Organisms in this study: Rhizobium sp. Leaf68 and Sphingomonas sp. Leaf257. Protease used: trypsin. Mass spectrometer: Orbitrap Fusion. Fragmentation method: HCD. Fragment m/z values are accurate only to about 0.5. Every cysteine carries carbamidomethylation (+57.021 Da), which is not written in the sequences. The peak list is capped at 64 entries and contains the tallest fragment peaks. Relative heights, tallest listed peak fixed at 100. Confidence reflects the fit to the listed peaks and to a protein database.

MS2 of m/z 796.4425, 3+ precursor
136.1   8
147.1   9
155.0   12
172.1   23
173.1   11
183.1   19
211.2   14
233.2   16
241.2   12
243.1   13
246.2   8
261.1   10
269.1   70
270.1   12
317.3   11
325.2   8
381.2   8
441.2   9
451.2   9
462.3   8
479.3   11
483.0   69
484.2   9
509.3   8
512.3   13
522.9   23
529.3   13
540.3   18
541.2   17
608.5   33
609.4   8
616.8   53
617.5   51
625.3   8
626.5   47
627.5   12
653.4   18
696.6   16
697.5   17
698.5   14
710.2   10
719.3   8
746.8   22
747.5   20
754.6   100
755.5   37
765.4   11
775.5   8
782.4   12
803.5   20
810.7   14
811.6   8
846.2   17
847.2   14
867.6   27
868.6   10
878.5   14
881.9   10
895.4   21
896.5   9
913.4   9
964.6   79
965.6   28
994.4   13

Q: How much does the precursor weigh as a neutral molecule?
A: It is 2386.306 Da, since (m/z − 1.00728) × 3 gives that value.

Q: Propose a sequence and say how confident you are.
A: {"GNAPAGSQVLPYPGNPLGAPVIAVK": 0.99}

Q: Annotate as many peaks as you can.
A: 136.1 [imm Y], 147.1 [y(1)], 155.0 [b(2)-NH3], 172.1 [b(2)], 243.1 [b(3)], 246.2 [y(2)], 317.3 [y(3)], 451.2 [b(6)-NH3], 483.0 [y(10)++], 529.3 [y(5)], 616.8 [y(13)++], 626.5 [y(6)], 627.5 [y(6) M+1], 697.5 [y(7)], 746.8 [y(15)++], 754.6 [y(8)], 755.5 [y(8) M+1], 765.4 [b(9)-NH3], 782.4 [b(9)], 803.5 [y(16)++], 846.2 [b(18)++], 867.6 [y(9)], 868.6 [y(9) M+1], 881.9 [b(19)++], 895.4 [b(10)], 896.5 [b(10) M+1], 964.6 [y(10)], 965.6 [y(10) M+1]